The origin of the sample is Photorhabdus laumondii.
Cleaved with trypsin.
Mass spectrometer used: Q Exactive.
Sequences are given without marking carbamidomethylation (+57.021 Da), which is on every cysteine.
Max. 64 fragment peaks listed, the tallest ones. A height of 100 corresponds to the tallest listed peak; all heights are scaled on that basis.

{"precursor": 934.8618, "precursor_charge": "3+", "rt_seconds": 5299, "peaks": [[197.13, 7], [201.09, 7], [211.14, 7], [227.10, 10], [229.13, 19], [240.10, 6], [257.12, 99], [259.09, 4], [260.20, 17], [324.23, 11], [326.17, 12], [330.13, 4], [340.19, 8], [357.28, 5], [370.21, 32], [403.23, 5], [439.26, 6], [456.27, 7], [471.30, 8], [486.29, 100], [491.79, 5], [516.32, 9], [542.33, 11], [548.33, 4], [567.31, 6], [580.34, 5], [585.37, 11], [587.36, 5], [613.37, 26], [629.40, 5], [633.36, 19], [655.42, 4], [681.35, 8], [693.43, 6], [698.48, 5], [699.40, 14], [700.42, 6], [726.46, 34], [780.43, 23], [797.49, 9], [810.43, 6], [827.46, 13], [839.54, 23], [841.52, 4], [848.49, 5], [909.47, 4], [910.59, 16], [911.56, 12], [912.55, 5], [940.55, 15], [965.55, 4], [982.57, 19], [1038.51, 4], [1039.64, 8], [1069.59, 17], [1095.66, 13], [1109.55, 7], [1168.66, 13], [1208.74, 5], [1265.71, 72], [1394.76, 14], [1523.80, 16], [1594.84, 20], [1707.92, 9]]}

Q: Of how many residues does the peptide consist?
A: It has 26 residues.

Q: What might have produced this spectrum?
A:
1) NAALPILFAALLAEEPVELQNVPELK | very strong

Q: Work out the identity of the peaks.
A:
mz,ion
260.20,y(2)
486.29,y(4)
699.40,y(6)
827.46,y(7)
940.55,y(8)
1069.59,y(9)
1168.66,y(10)
1265.71,y(11)
633.36,y(11)++
1394.76,y(12)
1523.80,y(13)
1594.84,y(14)
1707.92,y(15)
257.12,b(3)
370.21,b(4)
580.34,b(6)
693.43,b(7)
982.57,b(10)
1095.66,b(11)
1208.74,b(12)
810.43,y(7)-NH3
240.10,b(3)-NH3
965.55,b(10)-NH3
229.13,a(3)
197.13,int. PV
201.09,int. AE
211.14,int. LP
227.10,int. EP
259.09,int. EE
324.23,int. LPI
326.17,int. EPV
330.13,int. AEE
340.19,int. PEL
403.23,int. LFAA
439.26,int. PVEL
471.30,int. PILF
542.33,int. PILFA
567.31,int. PVELQ
613.37,int. PILFAA
681.35,int. PVELQN